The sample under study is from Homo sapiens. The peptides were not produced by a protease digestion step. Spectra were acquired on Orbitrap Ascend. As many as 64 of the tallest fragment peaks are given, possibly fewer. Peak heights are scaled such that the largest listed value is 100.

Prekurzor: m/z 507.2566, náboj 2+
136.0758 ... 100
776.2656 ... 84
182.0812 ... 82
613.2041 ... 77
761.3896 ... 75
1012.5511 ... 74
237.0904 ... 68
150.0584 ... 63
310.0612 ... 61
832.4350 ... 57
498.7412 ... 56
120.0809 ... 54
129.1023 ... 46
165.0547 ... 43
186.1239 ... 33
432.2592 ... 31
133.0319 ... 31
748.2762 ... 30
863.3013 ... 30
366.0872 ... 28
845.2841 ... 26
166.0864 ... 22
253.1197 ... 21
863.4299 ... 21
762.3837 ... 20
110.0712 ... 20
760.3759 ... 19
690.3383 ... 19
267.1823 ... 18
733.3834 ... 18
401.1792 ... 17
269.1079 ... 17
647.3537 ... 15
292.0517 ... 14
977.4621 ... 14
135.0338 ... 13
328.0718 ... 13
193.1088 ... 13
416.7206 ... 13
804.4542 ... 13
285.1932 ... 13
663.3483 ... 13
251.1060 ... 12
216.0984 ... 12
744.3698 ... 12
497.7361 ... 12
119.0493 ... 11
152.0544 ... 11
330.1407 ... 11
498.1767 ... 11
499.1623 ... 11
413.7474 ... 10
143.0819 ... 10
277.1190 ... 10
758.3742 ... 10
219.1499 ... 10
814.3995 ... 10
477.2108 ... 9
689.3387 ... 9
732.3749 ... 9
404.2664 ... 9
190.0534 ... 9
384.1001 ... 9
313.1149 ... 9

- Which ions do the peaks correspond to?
  immonium F at 120.0809, immonium Y at 136.0758, y1 at 182.0812, b2 at 186.1239, y2 at 253.1197, b3-18 at 267.1823, b3 at 285.1932, int(SQN) at 330.1407, int(SQNA) at 401.1792, a4 at 404.2664, b8^2 at 416.7206, b4 at 432.2592, y4-18 at 477.2108, p-17^2 at 498.7412, b6 at 647.3537, b7-17 at 744.3698, b7 at 761.3896, b8 at 832.4350

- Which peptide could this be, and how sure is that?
  GKVFSQNAY (high)
Further peaks fit a co-eluting peptide: HMDDGGYSM/2 at m/z 506.68, with y1 at 150.0584, y2 at 237.0904, b2 at 269.1079, b4 at 499.1623, b6 at 613.2041, b7 at 776.2656, b8 at 863.3013